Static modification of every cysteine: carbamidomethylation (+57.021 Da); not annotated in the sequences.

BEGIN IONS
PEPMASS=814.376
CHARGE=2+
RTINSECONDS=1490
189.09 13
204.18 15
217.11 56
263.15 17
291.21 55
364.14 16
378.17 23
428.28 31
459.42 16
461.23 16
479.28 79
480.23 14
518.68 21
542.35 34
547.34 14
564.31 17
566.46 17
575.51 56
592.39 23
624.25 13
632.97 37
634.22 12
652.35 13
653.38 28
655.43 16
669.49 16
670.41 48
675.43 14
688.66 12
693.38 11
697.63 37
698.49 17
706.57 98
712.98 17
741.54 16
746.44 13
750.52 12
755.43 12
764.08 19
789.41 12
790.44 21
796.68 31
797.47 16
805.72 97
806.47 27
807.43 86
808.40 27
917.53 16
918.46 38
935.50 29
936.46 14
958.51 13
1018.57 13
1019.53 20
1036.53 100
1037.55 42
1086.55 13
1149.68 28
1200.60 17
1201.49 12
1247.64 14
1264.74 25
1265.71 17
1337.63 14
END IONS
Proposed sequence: TDFDLTQHQNHSGK, 99%
Modifications: none; Cleavages seen: 13 of 13; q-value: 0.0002; Neutral mass: 1626.737 Da
Interpreted peaks:
* 189.09 = a(2)
* 204.18 = y(2)
* 217.11 = b(2)
* 291.21 = y(3)
* 364.14 = b(3)
* 428.28 = y(4)
* 461.23 = b(4)-H2O
* 479.28 = b(4)
* 480.23 = b(4) 13C
* 542.35 = y(5)
* 564.31 = a(5)
* 575.51 = y(10) 2+
* 592.39 = b(5)
* 632.97 = y(11) 2+
* 652.35 = y(6)-H2O
* 653.38 = y(6)-NH3
* 669.49 = b(11) 2+
* 670.41 = y(6)
* 675.43 = b(6)-H2O
* 693.38 = b(6)
* 706.57 = y(12) 2+
* 712.98 = b(12) 2+
* 741.54 = b(13) 2+
* 764.08 = y(13) 2+
* 789.41 = y(7)-H2O
* 790.44 = y(7)-NH3
* 805.72 = precursor-H2O 2+
* 807.43 = y(7)
* 808.40 = y(7) 13C
* 917.53 = y(8)-H2O
* 918.46 = y(8)-NH3
* 935.50 = y(8)
* 936.46 = y(8) 13C
* 958.51 = b(8)
* 1018.57 = y(9)-H2O
* 1019.53 = y(9)-NH3
* 1036.53 = y(9)
* 1037.55 = y(9) 13C
* 1086.55 = b(9)
* 1149.68 = y(10)
* 1200.60 = b(10)
* 1201.49 = b(10) 13C
* 1247.64 = y(11)-NH3
* 1264.74 = y(11)
* 1265.71 = y(11) 13C
* 1337.63 = b(11)

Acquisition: The sample: organism: enrichment culture (Acetobacterium wieringae and Comamonas sp.); material: cells; medium: H2/bicarbonate minimal medium; treatment: isoprene; time: 10 days. Proteins were proteolysed with trypsin. Fragmentation was carried out by HCD, with Orbitrap Fusion Lumos as the instrument. Fragment m/z values are accurate only to about 0.5.